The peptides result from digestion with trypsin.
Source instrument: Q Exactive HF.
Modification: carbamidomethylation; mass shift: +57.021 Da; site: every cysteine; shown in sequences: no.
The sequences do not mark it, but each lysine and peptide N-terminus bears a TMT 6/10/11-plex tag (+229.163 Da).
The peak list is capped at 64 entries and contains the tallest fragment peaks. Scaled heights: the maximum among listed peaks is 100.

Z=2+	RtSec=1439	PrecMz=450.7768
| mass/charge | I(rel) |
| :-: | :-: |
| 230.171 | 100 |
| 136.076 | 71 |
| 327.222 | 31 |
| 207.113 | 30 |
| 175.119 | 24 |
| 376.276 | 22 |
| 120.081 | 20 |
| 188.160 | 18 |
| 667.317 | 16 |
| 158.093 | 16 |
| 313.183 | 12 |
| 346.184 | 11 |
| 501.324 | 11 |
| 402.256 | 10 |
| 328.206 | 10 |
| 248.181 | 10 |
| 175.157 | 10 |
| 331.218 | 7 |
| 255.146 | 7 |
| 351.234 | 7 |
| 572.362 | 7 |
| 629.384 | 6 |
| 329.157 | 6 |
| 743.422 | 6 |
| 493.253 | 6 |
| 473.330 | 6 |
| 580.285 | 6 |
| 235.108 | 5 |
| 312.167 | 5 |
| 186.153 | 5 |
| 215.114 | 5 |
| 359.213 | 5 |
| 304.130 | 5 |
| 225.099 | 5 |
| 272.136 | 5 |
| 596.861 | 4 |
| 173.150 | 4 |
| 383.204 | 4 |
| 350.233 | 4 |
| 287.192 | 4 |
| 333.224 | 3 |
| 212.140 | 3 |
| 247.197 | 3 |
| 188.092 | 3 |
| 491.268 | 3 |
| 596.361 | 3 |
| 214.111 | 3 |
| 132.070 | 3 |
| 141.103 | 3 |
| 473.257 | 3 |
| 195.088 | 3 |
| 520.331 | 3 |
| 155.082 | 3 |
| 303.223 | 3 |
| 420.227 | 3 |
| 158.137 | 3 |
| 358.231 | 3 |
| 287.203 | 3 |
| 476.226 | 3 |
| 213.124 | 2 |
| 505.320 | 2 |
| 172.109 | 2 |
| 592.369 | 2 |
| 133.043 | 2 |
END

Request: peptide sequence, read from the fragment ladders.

Precursor m/z 450.7768 at 2+ works out to 899.539 Da neutral mass.

The b series goes from the N-terminus, and its starting value is a proton (1.007):
b1 331.218: +330.211 = T with the terminal +229.16
b2 402.256: +71.038 = A
b3 501.324: +99.068 = V
b4 572.362: +71.038 = A
b5 629.384: +57.022 = G
Mass difference, last b ion to MH+ minus H2O: 253.15 = possibly P + R (order not shown)

That gives TAVAG{253.15}; these steps do not settle the rest.

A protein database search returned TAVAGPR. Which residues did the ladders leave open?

253.15 Da is PR, whose residues add up to 253.154.
Its calculated mass is 899.539 Da, and the precursor gives 899.539.

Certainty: 99%
Identified fragments: 158.093 [y1-NH3] | 175.119 [y1] | 230.171 [tag ion] | 255.146 [y2-NH3] | 303.223 [a1] | 312.167 [y3-NH3] | 331.218 [b1] | 383.204 [y4-NH3] | 402.256 [b2] | 473.330 [a3] | 501.324 [b3] | 572.362 [b4] | 629.384 [b5]